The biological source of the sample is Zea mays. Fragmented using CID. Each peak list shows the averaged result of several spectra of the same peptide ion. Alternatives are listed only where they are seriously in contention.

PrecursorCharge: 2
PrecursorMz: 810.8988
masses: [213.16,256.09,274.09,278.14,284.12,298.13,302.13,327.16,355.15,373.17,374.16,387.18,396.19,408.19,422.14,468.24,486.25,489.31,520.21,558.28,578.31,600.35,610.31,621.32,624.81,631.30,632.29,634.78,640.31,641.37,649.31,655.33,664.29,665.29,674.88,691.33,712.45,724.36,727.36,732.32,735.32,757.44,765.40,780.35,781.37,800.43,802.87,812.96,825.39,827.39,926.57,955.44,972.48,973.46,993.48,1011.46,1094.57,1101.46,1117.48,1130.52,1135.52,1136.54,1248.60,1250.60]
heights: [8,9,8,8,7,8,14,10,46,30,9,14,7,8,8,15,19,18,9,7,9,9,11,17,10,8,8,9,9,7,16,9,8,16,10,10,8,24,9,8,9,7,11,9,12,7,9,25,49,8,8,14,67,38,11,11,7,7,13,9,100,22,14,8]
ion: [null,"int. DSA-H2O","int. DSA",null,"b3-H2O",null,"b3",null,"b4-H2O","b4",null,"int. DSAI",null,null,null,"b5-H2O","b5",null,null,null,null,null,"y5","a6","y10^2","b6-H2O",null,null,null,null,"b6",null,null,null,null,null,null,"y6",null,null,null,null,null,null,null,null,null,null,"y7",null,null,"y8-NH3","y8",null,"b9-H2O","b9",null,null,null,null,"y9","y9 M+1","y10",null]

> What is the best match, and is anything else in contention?
VDSAIYFTNSNYVK
ID confidence: 99%
Alternative assignments: none

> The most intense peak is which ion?
For m/z 1135.52, the assignment is y9: the last 9 residues (YFTNSNYVK), charge 1+.